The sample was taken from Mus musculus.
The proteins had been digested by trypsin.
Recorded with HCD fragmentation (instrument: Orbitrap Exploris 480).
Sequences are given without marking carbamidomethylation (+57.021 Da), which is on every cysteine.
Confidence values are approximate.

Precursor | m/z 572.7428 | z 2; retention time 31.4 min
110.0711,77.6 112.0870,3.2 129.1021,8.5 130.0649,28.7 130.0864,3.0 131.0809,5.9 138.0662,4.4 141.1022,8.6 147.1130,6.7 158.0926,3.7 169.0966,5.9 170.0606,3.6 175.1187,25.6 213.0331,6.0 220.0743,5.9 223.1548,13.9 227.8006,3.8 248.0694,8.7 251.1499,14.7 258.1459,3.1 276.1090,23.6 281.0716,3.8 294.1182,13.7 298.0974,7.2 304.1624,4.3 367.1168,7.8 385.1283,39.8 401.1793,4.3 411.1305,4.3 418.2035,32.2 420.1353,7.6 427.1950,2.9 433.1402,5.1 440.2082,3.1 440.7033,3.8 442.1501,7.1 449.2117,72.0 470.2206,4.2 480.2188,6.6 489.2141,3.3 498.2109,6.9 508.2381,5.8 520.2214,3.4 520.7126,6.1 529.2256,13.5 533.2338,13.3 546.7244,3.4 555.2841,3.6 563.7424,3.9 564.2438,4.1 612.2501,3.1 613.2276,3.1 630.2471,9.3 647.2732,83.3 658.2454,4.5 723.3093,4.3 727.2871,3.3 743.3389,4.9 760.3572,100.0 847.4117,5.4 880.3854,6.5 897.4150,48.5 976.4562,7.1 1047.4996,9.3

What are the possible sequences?
SCHLNDNER
Certainty: 99%
Lower-ranked matches: none found

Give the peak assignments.
175.1187: y1 +R; 304.1624: y2 +E; 418.2035: y3 +N; 533.2338: y4 +D; 647.2732: y5 +N; 760.3572: y6 +L; 897.4150: y7 +H; 449.2117: y7++; 529.2256: y8++ +C; 248.0694: b2 +SC; 385.1283: b3 +H; 498.2109: b4 +L; 612.2501: b5 +N; 727.2871: b6 +D; 158.0926: y1-NH3; 401.1793: y3-NH3; 630.2471: y5-NH3; 880.3854: y7-NH3; 440.2082: y7-H2O++; 520.2214: y8-H2O++; 520.7126: y8-NH3++; 367.1168: b3-H2O; 220.0743: a2; 470.2206: a4; 563.7424: p-H2O++; 223.1548: int. HL-CO; 251.1499: int. HL; 298.0974: int. CH; 480.2188: int. HLND; 110.0711: immonium H; 112.0870: immonium R-NH3; 564.2438: p-H2O++ isotope

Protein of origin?
Importin-9 (Ipo9, Q91YE6), residues 1025 to 1033; number of other genes with the same peptide: 1.

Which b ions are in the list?
b2, b3, b4, b5 and b6.

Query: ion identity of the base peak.
You are looking at y6 at m/z 760.3572, which corresponds to the last 6 residues (LNDNER), charge 1+.